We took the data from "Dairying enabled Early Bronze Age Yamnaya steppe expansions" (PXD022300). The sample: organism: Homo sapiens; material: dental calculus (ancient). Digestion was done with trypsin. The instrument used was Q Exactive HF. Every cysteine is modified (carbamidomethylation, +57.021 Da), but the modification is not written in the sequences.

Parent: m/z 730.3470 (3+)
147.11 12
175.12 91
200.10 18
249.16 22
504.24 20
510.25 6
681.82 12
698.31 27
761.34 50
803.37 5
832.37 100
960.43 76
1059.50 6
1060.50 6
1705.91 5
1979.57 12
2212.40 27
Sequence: IREM(ox)QEQAQVQAQEAEER
Est. probability: 90%
Alternatives: none
PTMs: oxidation on M4; Intensity explained: 75%; Neutral mass: 2188.019 Da
Labelled peaks: 175.12 -> y1 | 504.24 -> y4 | 761.34 -> y6 | 832.37 -> y7 | 960.43 -> y8 | 1059.50 -> y9 | 803.37 -> b6 | 200.10 -> int(QA) | 1060.50 -> y9 13C